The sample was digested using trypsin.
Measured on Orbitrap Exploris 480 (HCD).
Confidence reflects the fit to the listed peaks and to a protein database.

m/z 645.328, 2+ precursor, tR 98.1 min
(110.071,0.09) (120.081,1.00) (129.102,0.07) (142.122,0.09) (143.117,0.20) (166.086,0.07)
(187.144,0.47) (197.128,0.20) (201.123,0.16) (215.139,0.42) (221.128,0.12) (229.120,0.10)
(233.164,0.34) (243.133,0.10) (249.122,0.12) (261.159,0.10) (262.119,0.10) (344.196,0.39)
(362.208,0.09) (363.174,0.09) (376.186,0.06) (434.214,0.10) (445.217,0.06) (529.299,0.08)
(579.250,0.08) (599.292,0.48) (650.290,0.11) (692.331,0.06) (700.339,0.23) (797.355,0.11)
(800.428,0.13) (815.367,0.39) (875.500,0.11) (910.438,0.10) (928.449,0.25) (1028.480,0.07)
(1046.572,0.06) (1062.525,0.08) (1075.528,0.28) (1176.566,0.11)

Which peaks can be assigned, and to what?
mz,ion
166.086,y1 +F
445.217,y4 +HAA
599.292,y6 +PG
700.339,y7 +T
815.367,y8 +D
928.449,y9 +I
1075.528,y10 +F
1176.566,y11 +T
215.139,b2 +IT
362.208,b3 +F
797.355,y8-H2O
910.438,y9-H2O
197.128,b2-H2O
344.196,b3-H2O
187.144,a2
201.123,int ID-CO
221.128,int TF-CO
229.120,int ID
233.164,int FI-CO
249.122,int TF
261.159,int FI
363.174,int PGHA
376.186,int FID
434.214,int PGHAA
110.071,immonium H
120.081,immonium F

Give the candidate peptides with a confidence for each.
ITFIDTPGHAAF (98%)

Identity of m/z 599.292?
The signal at m/z 599.292 corresponds to y6, namely the last 6 residues (PGHAAF), charge 1+.

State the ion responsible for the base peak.
m/z 120.081 is identified as immonium F, representing the immonium ion of phenylalanine.

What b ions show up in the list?
b2 and b3.

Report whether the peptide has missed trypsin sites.
There are none.